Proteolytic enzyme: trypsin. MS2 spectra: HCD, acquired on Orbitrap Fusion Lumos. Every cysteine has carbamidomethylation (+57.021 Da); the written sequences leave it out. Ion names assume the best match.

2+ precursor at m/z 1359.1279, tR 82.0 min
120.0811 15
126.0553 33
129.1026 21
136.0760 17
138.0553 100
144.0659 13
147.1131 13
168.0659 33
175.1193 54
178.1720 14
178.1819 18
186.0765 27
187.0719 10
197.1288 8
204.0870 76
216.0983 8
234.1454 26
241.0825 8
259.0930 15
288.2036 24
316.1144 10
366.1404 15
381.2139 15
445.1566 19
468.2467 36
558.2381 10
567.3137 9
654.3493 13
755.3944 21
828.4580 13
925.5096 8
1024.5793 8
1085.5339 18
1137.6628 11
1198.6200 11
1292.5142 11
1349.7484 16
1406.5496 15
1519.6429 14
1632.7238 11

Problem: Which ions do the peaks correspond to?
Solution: 147.1131 = y1; 234.1454 = y2; 381.2139 = y3; 468.2467 = y4; 567.3137 = y5; 654.3493 = y6; 755.3944 = y7; 925.5096 = y9; 1085.5339 = y10; 1198.6200 = y11; 187.0719 = b2; 316.1144 = b3; 445.1566 = b4; 558.2381 = b5; 1292.5142 = b11; 1406.5496 = b12; 1519.6429 = b13; 1632.7238 = b14; 129.1026 = y1-H2O; 120.0811 = imm. F; 136.0760 = imm. Y

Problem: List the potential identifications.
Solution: ADQ(+0.98)ELMTYSHDNIICGITSVSFSK [very strong, 98%]